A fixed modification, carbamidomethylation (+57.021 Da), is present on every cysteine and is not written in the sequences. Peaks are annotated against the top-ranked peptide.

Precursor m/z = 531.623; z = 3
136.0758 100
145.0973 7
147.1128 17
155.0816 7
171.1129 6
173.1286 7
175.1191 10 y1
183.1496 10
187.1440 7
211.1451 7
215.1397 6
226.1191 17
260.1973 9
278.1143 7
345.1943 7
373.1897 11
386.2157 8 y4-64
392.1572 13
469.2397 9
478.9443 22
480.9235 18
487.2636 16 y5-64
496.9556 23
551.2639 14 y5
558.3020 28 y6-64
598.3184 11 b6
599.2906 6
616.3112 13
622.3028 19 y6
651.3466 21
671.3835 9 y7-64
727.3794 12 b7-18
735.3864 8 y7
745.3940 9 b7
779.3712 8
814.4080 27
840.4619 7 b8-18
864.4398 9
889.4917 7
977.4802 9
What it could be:
* QASTPIFLLATAGM(+15.99)R, probability 90%
Mods: oxidation on M14
Elemental formula: C70H117N19O21S
Theoretical neutral mass: 1591.8392 Da
Intensity explained: 27%
Cleavages seen: 6 of 14

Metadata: The sample: organism: Colpophyllia natans; material: coral nubbin (tissue with skeleton). The enzyme used for digestion was trypsin. Which instrument? Orbitrap Fusion Lumos.